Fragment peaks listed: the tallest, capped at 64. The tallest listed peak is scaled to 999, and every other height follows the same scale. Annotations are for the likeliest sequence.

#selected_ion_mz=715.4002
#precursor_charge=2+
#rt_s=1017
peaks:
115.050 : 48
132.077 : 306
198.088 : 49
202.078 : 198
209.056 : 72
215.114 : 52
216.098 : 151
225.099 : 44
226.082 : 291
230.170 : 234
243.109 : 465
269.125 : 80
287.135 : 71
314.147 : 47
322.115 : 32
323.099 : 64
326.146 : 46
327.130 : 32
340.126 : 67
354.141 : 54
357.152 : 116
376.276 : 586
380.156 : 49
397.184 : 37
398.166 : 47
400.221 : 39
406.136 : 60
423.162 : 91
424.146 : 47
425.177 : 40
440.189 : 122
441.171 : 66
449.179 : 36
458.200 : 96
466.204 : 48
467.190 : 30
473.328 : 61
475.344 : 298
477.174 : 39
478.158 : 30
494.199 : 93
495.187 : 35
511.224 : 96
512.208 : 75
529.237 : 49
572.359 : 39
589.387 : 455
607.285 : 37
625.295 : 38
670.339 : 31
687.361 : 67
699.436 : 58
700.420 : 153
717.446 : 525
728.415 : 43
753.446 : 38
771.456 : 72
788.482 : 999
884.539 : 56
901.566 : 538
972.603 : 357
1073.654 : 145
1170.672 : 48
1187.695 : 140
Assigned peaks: int(NT-18) (198.088); a2 (215.114); int(NT) (216.098); b2-18 (225.099); b2-17 (226.082); tag ion (230.170); b2 (243.109); int(NTA-18) (269.125); int(NTA) (287.135); int(AQN) (314.147); b3-17 (340.126); b3 (357.152); y1 (376.276); int(NTAL) (400.221); b4-18 (440.189); b4-17 (441.171); b4 (458.200); y2 (475.344); b5-18 (511.224); b5-17 (512.208); b5 (529.237); y3-17 (572.359); y3 (589.387); b6-17 (625.295); y4-18 (699.436); y4-17 (700.420); y4 (717.446); y5-17 (771.456); y5 (788.482); y6-17 (884.539); y6 (901.566); y7 (972.603); y8 (1073.654); y9-17 (1170.672); y9 (1187.695)
Interpretation: NQNTALAQNVK[+229.1629], very strong
Error: -2.1 ppm | Share of listed intensity explained: 79% | Bonds covered: 9 of 10 | Residues the ladder does not order: N1-Q2

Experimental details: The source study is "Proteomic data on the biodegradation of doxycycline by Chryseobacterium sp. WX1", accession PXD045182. Origin (species): Chryseobacterium sp. P567. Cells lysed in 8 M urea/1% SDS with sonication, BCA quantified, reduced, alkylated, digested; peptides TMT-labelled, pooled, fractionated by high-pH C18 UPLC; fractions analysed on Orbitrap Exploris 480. The protease used was trypsin. Acquisition details: instrument Orbitrap Exploris 480, fragmentation HCD.